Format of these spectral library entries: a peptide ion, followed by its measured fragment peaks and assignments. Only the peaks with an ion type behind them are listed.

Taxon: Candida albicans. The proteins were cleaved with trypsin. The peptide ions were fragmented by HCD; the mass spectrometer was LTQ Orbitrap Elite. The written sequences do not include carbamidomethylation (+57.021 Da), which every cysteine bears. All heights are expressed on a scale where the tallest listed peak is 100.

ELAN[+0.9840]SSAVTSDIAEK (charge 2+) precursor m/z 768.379
102.056	7	a_1
129.103	13	y_1-H2O
130.087	6	y_1-NH3
141.067	7	int SA-H2O
147.114	13	y_1
159.077	4	int SA
185.130	4	int LA
187.072	13	int AN[+0.9840]
201.088	4	int AE
201.125	6	int VT
203.068	7	int N[+0.9840]S
215.140	100	a_2
225.124	14	b_2-H2O
228.099	5	int SSA-H2O
243.135	38	b_2
246.110	4	int SSA
256.095	6	int AN[+0.9840]S-H2O
258.147	8	y_2-H2O
274.105	9	int AN[+0.9840]S
276.157	8	y_2
286.104	5	int TSD-H2O
296.162	17	b_3-H2O
300.160	5	int LAN[+0.9840]
304.115	6	int TSD
314.173	5	b_3
347.195	21	y_3
361.139	4	int AN[+0.9840]SS
411.189	14	b_4-H2O
429.198	4	b_4
460.279	17	y_4
498.223	10	b_5-H2O
575.310	8	y_5
656.297	4	b_7-H2O
662.340	16	y_6
763.389	43	y_7
862.457	30	y_8
933.496	19	y_9
1020.529	20	y_10
1107.561	18	y_11
1222.588	16	y_12
1293.624	19	y_13
Posterior probability: 99%

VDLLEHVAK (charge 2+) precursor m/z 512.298
102.056	39	immonium E
110.072	29	immonium H
129.103	68	y_1-H2O
130.087	43	y_1-NH3
147.114	100	y_1
187.109	26	a_2
200.141	39	y_2-H2O
201.124	22	y_2-NH3
215.104	27	b_2
218.151	9	y_2
454.281	17	y_4
583.326	21	y_5
696.407	23	y_6
707.377	12	b_6
809.490	19	y_7
924.522	19	y_8
Posterior probability: 99%

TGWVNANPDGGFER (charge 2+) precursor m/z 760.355
112.088	2	immonium R-NH3
120.082	6	immonium F
158.093	2	y_1-NH3
159.078	5	b_2
159.093	100	immonium W
175.120	15	y_1
186.088	4	int NA
214.120	4	int VN
244.110	9	int GW
258.163	7	int WV-CO
285.157	2	int VNA
286.157	3	int WV
300.133	3	int NAN
304.162	2	y_2
343.179	2	int GWV
345.158	36	b_3
400.201	3	int WVN
416.235	2	a_4
444.228	6	b_4
541.243	5	b_5-NH3
565.277	37	y_5
612.281	2	b_6-NH3
629.307	3	b_6
680.303	4	y_6
777.356	47	y_7
840.404	2	b_8
874.372	4	y_8-NH3
891.401	22	y_8
962.438	16	y_9
1059.456	3	y_10-NH3
1076.482	39	y_10
1158.517	2	y_11-NH3
1175.550	16	y_11
Posterior probability: 99%

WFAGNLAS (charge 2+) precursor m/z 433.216
106.051	95	y_1
120.082	100	immonium F
159.077	27	y_2-H2O
159.093	80	immonium W
177.088	28	y_2
243.111	43	int AGN
272.160	9	y_3-H2O
285.159	13	int GNL
306.162	46	a_2
334.157	31	b_2
356.196	19	int AGNL
390.179	17	int FAGN
405.194	13	b_3
462.217	8	b_4
548.267	18	a_5
559.234	43	b_5-NH3
576.261	27	b_5
672.315	18	b_6-NH3
689.343	19	b_6
Posterior probability: 99%